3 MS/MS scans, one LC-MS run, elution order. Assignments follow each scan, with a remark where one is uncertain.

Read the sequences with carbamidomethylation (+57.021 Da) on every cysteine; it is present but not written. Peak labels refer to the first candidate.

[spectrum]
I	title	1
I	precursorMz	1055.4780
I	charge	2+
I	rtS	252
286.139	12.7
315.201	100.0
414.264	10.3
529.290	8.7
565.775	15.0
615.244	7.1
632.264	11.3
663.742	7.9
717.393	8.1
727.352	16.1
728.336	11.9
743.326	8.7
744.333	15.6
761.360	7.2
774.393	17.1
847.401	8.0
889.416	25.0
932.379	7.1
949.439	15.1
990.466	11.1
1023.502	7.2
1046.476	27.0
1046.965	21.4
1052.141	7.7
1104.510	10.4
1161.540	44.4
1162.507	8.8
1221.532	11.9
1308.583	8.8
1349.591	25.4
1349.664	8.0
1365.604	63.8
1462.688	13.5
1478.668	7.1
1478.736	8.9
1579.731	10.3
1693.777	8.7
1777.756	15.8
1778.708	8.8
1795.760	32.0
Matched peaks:
315.201: y3
414.264: y4
529.290: y5
774.393: y8
889.416: y9
990.466: y10
1104.510: y12
1161.540: y13
1308.583: y14
1365.604: y15
1478.668: y16
1579.731: y17
1693.777: y18
847.401: y18^2
286.139: b3
632.264: b6
1221.532: b13
1795.760: b19
615.244: b6-17
727.352: b7-18
728.336: b7-17
932.379: b9-17
1777.756: b19-18
1778.708: b19-17
1046.476: precursor-18^2
1046.965: precursor-17^2
Plausible peptides:
- DAVMNTIGM(ox)GGGTN(deam)GSTDVPAK, probability 99%
Modifications: oxidation on M9 and deamidation on N14 | Elemental formula: C84H140N24O35S2 | Calculated mass: 2108.9354 Da | Precursor error: +2.8 ppm

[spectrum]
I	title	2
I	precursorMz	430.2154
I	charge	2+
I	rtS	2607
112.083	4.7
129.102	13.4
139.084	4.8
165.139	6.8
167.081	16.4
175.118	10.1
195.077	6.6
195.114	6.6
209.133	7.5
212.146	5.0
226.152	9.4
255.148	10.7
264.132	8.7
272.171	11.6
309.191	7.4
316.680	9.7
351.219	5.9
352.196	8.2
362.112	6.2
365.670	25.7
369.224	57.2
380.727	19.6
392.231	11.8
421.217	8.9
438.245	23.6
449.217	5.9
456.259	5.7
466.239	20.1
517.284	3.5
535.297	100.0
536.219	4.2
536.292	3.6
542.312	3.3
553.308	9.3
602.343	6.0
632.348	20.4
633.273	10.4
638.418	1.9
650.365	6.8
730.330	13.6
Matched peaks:
175.118: y1
272.171: y2
369.224: y3
536.219: y4
633.273: y5
730.330: y6
365.670: y6^2
226.152: b2
255.148: y2-17
352.196: y3-17
438.245: y4-98
535.297: y5-98
632.348: y6-98
316.680: y6-98^2
392.231: b4-98
380.727: precursor-98^2
195.114: int. PP
362.112: int. PPS(ph)
Plausible peptides:
- KPPS(ph)PPR picked at isotope +1, probability 99%
Modifications: phosphorylation on S4 | Elemental formula: C35H60N11O12P | Calculated mass: 857.4161 Da

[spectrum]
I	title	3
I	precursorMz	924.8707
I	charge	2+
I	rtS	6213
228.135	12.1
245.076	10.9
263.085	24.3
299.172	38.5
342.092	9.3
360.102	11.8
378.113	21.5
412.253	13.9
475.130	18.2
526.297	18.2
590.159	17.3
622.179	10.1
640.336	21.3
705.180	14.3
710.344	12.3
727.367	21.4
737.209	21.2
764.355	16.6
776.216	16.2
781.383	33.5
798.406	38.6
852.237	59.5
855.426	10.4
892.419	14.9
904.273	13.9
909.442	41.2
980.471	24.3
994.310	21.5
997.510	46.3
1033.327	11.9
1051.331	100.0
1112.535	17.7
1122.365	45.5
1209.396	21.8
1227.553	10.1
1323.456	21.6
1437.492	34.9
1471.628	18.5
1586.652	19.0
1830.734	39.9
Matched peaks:
798.406: y8-18
Plausible peptides:
- CECSHEDDEANKAGAR, probability 60%
- RSGSSSSSSSSEDDGM(ox)GGR, probability 10%
The evidence is split between these peptides.

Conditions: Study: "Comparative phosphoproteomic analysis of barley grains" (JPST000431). The study asks how abscisic acid signalling through protein phosphorylation changes during after-ripening, when barley seed dormancy is lost. Phosphoproteomes of embryos from barley grains were compared. Experimental condition: organism: Hordeum vulgare; material: seed embryo; extract: phosphopeptide enrichment (HAMMOC). Proteins were digested with trypsin. The instrument used was TripleTOF 5600.